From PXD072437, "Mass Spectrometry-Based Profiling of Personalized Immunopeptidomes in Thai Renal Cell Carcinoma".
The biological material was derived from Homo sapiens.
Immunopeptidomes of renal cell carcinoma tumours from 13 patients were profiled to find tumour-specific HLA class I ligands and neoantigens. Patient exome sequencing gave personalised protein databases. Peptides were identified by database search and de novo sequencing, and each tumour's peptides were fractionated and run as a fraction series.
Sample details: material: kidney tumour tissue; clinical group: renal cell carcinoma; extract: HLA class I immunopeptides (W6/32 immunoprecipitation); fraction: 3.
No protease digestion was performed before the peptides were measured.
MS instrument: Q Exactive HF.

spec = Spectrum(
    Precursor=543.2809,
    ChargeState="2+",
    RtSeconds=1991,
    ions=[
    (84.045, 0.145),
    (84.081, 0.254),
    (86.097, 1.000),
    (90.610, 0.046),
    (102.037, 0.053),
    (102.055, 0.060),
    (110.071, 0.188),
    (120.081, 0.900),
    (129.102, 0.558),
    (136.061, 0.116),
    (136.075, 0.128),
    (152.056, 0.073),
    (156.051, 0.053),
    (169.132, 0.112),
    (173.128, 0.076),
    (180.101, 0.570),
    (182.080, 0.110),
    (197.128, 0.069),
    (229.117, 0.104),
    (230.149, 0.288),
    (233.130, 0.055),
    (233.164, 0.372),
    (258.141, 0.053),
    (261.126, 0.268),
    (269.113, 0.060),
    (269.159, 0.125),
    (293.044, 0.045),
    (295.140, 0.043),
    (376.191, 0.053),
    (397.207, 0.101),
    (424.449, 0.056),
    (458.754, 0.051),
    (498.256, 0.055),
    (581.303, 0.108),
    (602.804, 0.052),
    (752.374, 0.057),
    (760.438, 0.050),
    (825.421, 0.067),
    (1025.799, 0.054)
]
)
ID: LM(+15.99)IDVTKSY [0.99]
Mods: oxidation on M2; Chemical formula: C48H80N10O16S; Mass error: -0.2 ppm; Matched intensity: 32%; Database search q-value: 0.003; Measured neutral mass: 1084.547 Da
Peak assignments: imm K-NH3 84.08; imm L/I 86.10; imm Y 136.08; y_1 182.08; b_2-CH4SO 197.13; a_2 233.13; b_2 261.13; y_2 269.11; y_3 397.21; y_4 498.26